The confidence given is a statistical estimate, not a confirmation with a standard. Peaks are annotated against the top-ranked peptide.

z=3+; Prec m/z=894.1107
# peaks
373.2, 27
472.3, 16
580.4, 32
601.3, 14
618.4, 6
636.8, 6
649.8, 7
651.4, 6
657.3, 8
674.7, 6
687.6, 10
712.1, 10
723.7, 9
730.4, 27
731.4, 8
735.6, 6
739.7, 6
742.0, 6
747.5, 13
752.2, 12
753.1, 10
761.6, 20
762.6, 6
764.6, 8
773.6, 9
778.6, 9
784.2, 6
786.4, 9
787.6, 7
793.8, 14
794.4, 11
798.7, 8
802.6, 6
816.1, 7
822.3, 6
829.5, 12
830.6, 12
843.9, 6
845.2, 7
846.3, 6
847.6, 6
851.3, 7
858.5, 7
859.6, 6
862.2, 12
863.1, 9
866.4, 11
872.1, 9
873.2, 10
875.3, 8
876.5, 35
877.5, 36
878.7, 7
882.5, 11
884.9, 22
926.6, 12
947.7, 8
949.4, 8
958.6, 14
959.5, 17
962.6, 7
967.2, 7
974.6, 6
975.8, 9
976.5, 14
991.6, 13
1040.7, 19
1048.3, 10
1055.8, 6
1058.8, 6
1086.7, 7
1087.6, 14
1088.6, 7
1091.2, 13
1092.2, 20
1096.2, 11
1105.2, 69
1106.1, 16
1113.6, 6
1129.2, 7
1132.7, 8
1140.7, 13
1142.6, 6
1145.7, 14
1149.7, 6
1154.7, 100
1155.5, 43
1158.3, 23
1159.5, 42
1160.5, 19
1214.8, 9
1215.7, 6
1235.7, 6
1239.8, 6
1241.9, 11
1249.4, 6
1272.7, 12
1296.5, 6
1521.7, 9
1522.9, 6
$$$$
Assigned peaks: 373.2 y(3); 472.3 y(4); 601.3 y(5); 730.4 y(6); 829.5 y(7); 958.6 y(8); 1087.6 y(9); 773.6 y(13)²⁺; 866.4 y(15)²⁺; 1241.9 y(22)²⁺; 651.4 b(6); 949.4 b(9); 862.2 b(16)²⁺; 926.6 b(17)²⁺; 1040.7 b(19)²⁺; 1105.2 b(20)²⁺; 1154.7 b(21)²⁺; 1096.2 b(20)-H2O²⁺; 1145.7 b(21)-H2O²⁺; 731.4 y(6) 13C; 1088.6 y(9) 13C
Putative peptide: VVYDSSIGKEGPDVFEEVEEVPTR
How sure: 0.90
Could also be: nothing close
Mods: none
Precursor mass error: +7.0 ppm
Backbone bonds with an ion: 11 of 23
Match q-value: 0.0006
Residues whose order the peaks leave open: Y3-S6, I7-K9, E10-G11, P12-F15, P22-R24

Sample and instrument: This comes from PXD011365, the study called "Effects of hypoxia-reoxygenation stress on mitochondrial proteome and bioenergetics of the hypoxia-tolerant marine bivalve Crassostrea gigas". Derived from Magallana gigas. Digestion of the proteins employed trypsin. MS2 resolution: low (0.5 m/z tolerance).